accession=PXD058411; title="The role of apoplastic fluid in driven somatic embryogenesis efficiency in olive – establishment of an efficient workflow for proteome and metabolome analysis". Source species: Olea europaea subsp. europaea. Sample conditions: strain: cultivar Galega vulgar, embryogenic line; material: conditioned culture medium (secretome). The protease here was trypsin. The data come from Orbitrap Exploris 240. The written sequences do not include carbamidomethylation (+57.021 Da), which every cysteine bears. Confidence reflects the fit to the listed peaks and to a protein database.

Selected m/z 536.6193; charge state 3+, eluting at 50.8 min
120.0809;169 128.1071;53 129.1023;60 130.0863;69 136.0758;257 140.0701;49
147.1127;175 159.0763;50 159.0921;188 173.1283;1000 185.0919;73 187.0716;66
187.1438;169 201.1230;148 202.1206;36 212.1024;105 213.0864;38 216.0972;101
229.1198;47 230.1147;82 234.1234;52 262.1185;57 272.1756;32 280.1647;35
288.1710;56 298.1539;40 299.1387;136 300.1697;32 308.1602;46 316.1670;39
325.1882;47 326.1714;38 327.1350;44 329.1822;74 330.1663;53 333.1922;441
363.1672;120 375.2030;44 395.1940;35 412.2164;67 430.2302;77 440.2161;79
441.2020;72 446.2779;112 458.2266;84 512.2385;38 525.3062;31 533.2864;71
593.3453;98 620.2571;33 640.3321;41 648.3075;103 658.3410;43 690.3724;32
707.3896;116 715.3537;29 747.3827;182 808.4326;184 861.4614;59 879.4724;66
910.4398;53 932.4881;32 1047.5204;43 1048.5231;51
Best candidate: SIQTLDAATNFIWK
P(correct): 99%
Modified residues: none
Molecular formula: C74H114N18O22
Monoisotopic mass: 1606.8355 Da
Error: +0.3 ppm
Intensity explained: 70%
Bonds covered: 11 of 13
Neutral mass: 1606.836 Da
Stretches of unproven order: S1-I2, L5-D6
Peaks accounted for:
120.0809	imm. F
129.1023	y_1-H2O
130.0863	y_1-NH3
147.1127	y_1
159.0763	int. DA-CO
159.0921	imm. W
173.1283	a_2
187.0716	int. DA
201.1230	b_2
202.1206	int. QT-CO
212.1024	int. QT-H2O
216.0972	int. TN
229.1198	int. LD
230.1147	int. QT
234.1234	int. NF-CO
262.1185	int. NF
272.1756	int. IW-CO
300.1697	int. IW
316.1670	y_2-NH3
329.1822	b_3
330.1663	int. TLD
333.1922	y_2
363.1672	int. TNF
375.2030	int. NFI
412.2164	b_4-H2O
430.2302	b_4
446.2779	y_3
458.2266	int. QTLD
525.3062	b_5-H2O
593.3453	y_4
640.3321	y_11++
658.3410	b_6
707.3896	y_5
808.4326	y_6
861.4614	y_7-H2O
879.4724	y_7
1047.5204	y_9-H2O
1048.5231	y_9-H2O isotope